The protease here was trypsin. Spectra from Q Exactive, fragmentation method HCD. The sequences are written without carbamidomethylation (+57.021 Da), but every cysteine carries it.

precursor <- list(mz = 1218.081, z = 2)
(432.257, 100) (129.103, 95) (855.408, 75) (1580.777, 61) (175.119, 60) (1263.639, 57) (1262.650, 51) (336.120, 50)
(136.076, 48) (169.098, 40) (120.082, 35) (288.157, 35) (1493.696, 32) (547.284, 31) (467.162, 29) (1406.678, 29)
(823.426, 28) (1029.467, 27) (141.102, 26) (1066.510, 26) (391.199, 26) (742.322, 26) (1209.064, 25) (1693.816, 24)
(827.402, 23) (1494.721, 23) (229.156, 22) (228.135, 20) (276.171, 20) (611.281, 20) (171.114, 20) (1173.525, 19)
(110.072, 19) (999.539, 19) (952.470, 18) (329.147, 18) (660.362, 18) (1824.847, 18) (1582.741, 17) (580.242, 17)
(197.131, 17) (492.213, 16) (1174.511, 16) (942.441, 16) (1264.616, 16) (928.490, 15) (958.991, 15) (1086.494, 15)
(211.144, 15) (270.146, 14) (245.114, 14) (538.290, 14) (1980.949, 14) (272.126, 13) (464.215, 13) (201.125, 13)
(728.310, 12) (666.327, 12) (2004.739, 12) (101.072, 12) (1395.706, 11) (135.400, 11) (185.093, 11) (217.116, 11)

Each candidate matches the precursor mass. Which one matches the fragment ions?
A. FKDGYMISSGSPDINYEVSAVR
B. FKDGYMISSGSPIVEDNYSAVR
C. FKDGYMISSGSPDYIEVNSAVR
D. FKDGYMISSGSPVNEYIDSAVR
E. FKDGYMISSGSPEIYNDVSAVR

Best fit: D
The number of matched b and y ions is 19 for A, 17 for B, 17 for C, 22 for D and 17 for E.

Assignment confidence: high, 99%
Fragment annotation: 120.082 = Imm-F, 136.076 = Imm-Y, 171.114 = internal AV, 175.119 = y_1, 185.093 = internal SP, 201.125 = internal IS, 270.146 = internal ISS-H2O, 276.171 = b_2, 288.157 = internal ISS, 329.147 = internal SGSP, 336.120 = internal DGY, 391.199 = b_3, 432.257 = y_4, 464.215 = internal KDGY, 467.162 = internal DGYM, 547.284 = y_5, 611.281 = b_5, 660.362 = y_6, 666.327 = y_12-H2O²⁺, 742.322 = b_6, 823.426 = y_7, 855.408 = b_7, 942.441 = b_8, 952.470 = y_8, 1029.467 = b_9, 1066.510 = y_9, 1086.494 = b_10, 1173.525 = b_11, 1209.064 = precursor-H2O²⁺, 1262.650 = y_11, 1406.678 = y_13, 1493.696 = y_14, 1580.777 = y_15, 1693.816 = y_16, 1824.847 = y_17